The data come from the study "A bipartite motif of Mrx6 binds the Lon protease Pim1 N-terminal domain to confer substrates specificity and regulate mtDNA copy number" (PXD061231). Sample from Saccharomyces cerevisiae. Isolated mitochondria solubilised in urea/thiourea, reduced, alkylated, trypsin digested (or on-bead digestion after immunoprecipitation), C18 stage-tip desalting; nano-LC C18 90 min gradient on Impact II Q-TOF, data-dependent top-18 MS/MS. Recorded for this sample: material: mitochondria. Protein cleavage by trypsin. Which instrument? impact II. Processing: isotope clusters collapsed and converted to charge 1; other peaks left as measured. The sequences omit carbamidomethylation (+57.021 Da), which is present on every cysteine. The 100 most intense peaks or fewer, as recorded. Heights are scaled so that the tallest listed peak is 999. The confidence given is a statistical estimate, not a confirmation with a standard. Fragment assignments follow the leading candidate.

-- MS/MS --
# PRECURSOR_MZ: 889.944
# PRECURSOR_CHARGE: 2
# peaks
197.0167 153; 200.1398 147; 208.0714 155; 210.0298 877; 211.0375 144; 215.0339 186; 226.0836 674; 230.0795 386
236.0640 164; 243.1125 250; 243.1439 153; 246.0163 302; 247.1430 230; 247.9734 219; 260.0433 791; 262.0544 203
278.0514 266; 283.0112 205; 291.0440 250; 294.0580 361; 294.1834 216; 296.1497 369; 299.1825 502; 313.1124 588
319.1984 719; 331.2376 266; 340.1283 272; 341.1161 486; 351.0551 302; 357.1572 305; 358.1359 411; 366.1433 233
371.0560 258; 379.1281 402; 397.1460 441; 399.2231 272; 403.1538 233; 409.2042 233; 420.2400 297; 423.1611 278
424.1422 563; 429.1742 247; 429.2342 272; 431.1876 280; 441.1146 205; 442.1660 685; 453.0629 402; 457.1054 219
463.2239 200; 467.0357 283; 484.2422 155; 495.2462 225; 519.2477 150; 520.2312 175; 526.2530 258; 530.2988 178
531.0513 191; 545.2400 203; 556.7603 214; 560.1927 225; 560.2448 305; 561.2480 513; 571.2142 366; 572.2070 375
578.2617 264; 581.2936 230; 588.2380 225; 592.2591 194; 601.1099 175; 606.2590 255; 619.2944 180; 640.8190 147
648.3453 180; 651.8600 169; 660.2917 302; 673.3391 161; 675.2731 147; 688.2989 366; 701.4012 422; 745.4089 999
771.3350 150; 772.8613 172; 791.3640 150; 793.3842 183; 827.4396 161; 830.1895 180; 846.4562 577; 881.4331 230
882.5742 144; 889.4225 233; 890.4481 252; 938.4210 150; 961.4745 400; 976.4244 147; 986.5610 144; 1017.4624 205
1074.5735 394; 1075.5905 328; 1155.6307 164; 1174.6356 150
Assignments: 319.20: y3 | 420.24: y4 | 648.35: y6 | 745.41: y7 | 846.46: y8 | 961.47: y9 | 1074.57: y10 | 243.11: b2 | 358.14: b3 | 606.26: b5 | 1155.63: y11-H2O | 651.86: y12-H2O++ | 226.08: b2-NH3 | 340.13: b3-H2O | 588.24: b5-H2O | 688.30: b6-NH3 | 1017.46: b9-NH3 | 881.43: prec-NH3++ | 429.23: int. VIDT
Top hit: QNDTFVIDTPDLTATK (very high)
Theoretical neutral mass: 1777.8734 Da
Bonds covered: 10 of 15
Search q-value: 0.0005
Source protein: Acyl-coenzyme A oxidase (POX1, P13711)
Species: Saccharomyces cerevisiae
Stretches of unproven order: Q1-N2, T4-F5, D11-L12, A14-K16